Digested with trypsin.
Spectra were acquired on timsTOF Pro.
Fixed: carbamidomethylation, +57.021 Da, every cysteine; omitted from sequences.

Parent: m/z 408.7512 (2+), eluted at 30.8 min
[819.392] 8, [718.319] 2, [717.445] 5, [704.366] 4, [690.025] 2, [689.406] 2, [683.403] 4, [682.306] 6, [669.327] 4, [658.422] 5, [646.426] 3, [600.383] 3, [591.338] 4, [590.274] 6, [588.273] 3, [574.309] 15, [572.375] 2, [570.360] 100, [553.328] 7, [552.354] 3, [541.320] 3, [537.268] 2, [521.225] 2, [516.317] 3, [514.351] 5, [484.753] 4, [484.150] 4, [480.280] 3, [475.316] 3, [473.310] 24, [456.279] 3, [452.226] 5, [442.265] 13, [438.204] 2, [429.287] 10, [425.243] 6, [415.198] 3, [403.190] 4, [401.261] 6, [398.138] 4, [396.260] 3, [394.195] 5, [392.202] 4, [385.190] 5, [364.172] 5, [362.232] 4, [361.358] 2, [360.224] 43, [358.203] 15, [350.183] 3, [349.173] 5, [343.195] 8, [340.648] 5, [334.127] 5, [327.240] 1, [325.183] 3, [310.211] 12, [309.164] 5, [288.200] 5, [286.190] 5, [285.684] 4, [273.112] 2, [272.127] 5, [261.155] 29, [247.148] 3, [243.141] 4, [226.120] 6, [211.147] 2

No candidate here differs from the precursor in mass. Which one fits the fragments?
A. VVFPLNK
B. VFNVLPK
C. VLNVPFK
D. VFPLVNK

Option: D; peptide: VFPLVNK.

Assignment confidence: 0.90
Peak assignments:
m/z 570.360: y5
m/z 360.224: y3
m/z 261.155: y2
m/z 473.310: y4
m/z 310.211: PLV internal
m/z 343.195: y3-NH3
m/z 553.328: y5-NH3
m/z 285.684: y5++
m/z 456.279: y4-NH3
m/z 247.148: b2